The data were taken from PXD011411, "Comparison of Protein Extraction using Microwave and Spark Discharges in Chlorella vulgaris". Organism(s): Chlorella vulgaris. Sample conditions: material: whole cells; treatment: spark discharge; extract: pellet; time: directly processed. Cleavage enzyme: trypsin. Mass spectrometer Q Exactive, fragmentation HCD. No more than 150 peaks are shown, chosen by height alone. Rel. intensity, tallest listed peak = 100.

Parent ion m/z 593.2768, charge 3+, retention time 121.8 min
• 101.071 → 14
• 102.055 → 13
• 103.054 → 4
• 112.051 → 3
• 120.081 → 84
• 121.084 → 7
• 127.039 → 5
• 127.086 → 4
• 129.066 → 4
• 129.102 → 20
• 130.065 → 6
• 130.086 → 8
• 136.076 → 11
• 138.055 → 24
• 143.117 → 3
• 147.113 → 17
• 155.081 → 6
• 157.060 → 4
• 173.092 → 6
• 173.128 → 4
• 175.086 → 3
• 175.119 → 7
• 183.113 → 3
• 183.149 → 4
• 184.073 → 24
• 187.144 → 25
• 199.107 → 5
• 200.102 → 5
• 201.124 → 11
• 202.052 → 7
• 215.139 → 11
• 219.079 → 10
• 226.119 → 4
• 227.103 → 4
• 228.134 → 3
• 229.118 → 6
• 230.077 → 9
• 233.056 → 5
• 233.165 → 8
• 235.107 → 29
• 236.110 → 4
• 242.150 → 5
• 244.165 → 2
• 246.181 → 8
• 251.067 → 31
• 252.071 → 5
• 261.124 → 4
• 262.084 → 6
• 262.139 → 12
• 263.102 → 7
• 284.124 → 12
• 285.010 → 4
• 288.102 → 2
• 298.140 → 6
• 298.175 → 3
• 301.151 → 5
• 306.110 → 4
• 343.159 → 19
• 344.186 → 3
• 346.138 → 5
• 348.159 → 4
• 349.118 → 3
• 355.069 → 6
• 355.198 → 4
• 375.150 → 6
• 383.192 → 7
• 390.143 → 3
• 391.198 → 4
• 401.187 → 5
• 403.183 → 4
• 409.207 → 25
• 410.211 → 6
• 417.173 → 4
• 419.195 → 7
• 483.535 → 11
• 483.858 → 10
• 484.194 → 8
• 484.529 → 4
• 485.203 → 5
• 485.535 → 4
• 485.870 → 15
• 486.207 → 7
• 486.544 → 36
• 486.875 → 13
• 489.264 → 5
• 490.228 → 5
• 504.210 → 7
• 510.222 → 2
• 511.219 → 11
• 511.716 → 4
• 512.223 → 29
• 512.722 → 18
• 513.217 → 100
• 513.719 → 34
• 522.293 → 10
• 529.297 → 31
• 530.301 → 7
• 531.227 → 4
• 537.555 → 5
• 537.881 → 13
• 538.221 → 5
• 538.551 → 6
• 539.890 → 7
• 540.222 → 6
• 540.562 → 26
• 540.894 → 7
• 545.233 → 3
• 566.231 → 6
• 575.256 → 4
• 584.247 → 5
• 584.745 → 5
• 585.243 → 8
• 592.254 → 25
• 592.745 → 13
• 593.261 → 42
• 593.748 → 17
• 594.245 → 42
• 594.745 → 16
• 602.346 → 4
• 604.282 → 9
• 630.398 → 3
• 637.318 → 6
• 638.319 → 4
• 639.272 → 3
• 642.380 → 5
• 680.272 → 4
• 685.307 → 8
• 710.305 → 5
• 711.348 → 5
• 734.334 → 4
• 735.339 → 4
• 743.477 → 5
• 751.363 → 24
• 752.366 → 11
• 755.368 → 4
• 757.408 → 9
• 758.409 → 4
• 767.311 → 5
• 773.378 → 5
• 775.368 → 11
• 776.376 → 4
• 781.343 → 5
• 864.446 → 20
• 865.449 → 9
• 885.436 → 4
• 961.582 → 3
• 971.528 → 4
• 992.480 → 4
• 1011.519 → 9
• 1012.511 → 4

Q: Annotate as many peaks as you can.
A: 147.113 y1, 262.139 y2, 409.207 y3, 522.293 y4, 637.318 y5, 751.363 y6, 864.446 y7, 1011.519 y8, 219.079 b2, 306.110 b3, 419.195 b4, 566.231 b5, 680.272 b6, 767.311 b7, 129.102 y1-H2O, 130.086 y1-NH3, 391.198 y3-H2O, 734.334 y6-NH3, 155.081 b2-CH4SO, 288.102 b3-H2O, 355.198 b4-CH4SO, 401.187 b4-H2O, 343.159 int IND, 348.159 int M(+15.99)SI, 349.118 int M(+15.99)NS, 490.228 int FIND, 120.081 F immonium, 121.084 F immonium+i, 410.211 y3+i, 638.319 y5+i, 735.339 y6-NH3+i, 752.366 y6+i, 865.449 y7+i

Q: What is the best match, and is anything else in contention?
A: AM(+15.99)SIM(+15.99)NSFINDIFDK (99%)

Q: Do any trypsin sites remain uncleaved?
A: None present.

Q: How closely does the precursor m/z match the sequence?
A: Theoretical m/z 593.2760; mass error +1.3 ppm.